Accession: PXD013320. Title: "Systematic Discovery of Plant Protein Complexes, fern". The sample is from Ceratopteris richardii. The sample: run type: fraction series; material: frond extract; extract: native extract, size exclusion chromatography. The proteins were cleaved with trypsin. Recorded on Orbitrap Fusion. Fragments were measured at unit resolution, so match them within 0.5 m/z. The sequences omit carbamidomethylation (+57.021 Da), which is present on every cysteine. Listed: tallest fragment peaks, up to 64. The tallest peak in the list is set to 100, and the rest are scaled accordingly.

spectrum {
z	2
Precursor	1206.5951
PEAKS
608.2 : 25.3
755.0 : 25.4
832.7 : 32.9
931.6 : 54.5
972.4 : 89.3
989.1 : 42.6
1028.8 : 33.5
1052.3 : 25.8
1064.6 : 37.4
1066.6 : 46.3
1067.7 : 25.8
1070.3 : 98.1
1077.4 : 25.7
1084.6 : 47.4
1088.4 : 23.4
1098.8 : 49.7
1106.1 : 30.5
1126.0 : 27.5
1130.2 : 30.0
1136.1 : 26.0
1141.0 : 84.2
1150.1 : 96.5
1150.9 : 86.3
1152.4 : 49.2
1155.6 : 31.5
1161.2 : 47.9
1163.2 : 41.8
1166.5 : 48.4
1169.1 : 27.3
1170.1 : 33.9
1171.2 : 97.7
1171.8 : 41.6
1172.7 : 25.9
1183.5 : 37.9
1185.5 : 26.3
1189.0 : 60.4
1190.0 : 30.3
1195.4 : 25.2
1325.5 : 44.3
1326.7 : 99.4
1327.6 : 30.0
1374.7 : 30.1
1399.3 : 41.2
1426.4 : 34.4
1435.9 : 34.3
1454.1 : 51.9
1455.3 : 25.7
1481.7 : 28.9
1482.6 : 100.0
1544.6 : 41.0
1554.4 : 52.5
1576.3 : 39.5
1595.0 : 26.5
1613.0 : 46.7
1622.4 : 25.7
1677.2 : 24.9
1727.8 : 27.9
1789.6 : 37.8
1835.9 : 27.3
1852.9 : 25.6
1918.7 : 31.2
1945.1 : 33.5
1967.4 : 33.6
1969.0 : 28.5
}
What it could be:
  NPAYNNQEGVLQLTDFLNYAK (90%)
Monoisotopic mass: 2411.1757 Da | Error: -0.0 ppm | Backbone bonds with an ion: 5 of 20 | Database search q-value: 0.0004 | From protein: glycerophosphodiester phosphodiesterase (KP509_08G056600, A0A8T2UE80) | Protein positions: 516-536 | Observed mass: 2411.176 Da
Interpreted peaks: 608.2 [y5], 931.6 [b8], 1084.6 [y9], 1325.5 [y11], 1481.7 [y13], 1835.9 [y16-NH3], 1852.9 [y16]